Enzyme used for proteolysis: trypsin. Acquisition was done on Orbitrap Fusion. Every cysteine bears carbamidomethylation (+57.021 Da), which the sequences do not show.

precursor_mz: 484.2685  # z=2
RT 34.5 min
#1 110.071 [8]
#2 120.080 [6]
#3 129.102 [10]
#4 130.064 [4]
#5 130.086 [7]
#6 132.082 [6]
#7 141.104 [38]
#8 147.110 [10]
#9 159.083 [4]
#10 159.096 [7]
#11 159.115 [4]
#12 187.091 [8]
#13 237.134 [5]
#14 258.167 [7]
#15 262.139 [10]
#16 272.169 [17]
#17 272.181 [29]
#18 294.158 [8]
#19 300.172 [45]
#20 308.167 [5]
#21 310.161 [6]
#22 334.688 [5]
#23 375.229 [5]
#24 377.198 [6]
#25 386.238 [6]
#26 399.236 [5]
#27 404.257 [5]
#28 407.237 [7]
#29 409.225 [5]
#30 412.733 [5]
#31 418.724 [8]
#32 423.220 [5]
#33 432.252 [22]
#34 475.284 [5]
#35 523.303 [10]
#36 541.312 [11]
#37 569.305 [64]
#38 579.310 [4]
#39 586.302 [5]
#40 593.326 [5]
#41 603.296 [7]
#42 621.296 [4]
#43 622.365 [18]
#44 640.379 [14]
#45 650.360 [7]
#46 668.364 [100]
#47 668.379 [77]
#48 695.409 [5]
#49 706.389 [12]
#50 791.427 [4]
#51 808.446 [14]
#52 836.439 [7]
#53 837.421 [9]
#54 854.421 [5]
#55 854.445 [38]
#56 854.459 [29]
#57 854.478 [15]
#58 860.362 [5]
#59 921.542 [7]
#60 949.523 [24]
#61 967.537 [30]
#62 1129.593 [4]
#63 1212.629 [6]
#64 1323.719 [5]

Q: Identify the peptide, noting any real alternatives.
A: LWVHGLS(fo)K
Match probability: 0.90

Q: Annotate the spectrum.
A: 147.110 = y1, 262.139 = y2, 375.229 = y3, 432.252 = y4, 569.305 = y5, 668.379 = y6, 334.688 = y6++, 854.445 = y7, 300.172 = b2, 399.236 = b3, 593.326 = b5, 129.102 = y1-H2O, 130.086 = y1-NH3, 650.360 = y6-H2O, 836.439 = y7-H2O, 837.421 = y7-NH3, 418.724 = y7-H2O++, 272.181 = a2, 967.537 = precursor, 237.134 = internal VH, 294.158 = internal VHG, 110.071 = immonium H

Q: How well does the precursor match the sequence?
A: m/z calculated: 484.2716. Resulting error: -6.5 ppm.

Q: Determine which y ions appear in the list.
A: y1, y2, y3, y4, y5, y6 and y7.

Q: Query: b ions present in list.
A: b2, b3 and b5.